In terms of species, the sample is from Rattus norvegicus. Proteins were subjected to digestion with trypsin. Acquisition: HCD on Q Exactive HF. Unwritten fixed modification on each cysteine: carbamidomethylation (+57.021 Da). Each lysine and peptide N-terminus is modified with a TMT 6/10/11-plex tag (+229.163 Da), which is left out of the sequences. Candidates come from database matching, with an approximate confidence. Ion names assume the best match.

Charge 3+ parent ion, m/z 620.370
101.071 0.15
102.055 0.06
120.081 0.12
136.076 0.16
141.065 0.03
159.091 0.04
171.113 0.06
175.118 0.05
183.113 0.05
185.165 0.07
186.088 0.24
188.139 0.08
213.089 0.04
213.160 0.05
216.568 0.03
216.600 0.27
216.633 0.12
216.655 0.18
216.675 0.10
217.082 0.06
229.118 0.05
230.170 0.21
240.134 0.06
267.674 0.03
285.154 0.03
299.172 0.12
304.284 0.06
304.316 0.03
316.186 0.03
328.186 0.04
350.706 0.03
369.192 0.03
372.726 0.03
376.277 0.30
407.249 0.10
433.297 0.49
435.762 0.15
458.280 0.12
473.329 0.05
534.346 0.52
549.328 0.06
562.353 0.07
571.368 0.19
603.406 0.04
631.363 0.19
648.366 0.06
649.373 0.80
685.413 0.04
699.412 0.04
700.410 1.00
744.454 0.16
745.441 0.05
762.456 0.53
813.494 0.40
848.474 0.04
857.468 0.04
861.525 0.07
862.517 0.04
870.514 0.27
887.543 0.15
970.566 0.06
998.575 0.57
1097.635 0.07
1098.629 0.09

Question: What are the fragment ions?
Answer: y1 = 376.28, y2 = 433.30, y3 = 534.35, y3++ = 267.67, y4 = 649.37, y5 = 762.46, y6 = 861.53, b2 = 458.28, b3 = 571.37, b4 = 700.41, b5 = 813.49, b6 = 870.51, b7 = 998.58, b8 = 1097.64, y4-H2O = 631.36, y4-H2O++ = 316.19, y5-H2O++ = 372.73, internal-LG = 171.11, internal-VL-CO = 185.17, internal-GQ = 186.09, internal-VL = 213.16, internal-DT = 217.08, internal-LD = 229.12, internal-GQV = 285.15, internal-LGQ = 299.17, internal-VLD = 328.19, Q immonium = 101.07, E immonium = 102.06, tag ion = 230.17, b8 isotope = 1098.63

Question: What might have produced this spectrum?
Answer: EVLELGQVLDTGK
Reliability: 0.99

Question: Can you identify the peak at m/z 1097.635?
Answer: At m/z 1097.635 the ion is b8, which denotes the first 8 residues (EVLELGQV), charge 1+.

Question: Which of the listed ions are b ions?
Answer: b2, b3, b4, b5, b6, b7 and b8.

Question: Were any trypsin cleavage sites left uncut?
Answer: It has none.

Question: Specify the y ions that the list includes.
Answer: y1, y2, y3, y4, y5 and y6.